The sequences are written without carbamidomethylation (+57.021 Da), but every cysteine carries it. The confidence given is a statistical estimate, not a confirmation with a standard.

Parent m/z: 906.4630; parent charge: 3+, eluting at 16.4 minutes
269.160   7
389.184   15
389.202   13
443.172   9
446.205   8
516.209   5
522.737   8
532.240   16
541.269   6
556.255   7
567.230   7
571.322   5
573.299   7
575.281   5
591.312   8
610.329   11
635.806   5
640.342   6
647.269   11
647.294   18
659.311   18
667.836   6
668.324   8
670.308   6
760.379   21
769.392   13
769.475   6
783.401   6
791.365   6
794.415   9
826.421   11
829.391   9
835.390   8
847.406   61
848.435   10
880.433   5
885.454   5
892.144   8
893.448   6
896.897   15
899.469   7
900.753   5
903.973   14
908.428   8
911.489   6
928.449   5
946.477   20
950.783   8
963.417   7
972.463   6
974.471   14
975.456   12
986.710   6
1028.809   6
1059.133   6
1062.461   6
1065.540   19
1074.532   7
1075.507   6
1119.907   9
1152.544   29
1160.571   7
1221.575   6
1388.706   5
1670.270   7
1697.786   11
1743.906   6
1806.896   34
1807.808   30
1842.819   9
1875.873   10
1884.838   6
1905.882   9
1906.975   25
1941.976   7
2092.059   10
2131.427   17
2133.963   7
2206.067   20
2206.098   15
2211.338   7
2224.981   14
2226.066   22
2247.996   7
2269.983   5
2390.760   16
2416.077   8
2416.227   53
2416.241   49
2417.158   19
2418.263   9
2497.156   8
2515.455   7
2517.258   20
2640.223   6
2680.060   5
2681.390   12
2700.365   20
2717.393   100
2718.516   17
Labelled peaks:
y14-H2O++ 760.379
y14++ 769.392
b7-H2O 794.415
b8 911.489
y9 974.471
b16 1743.906
y17 1806.896
y19 2092.059
y20 2206.067
y22 2416.227
y23 2517.258
Candidate peptides:
#1 VTTPINWVPGDDVIVHPSVTNEEAK 40%
Precursor neutral mass: 2716.367 Da

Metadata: Digestion was done with trypsin. MS2 spectra: CID, acquired on autoflex.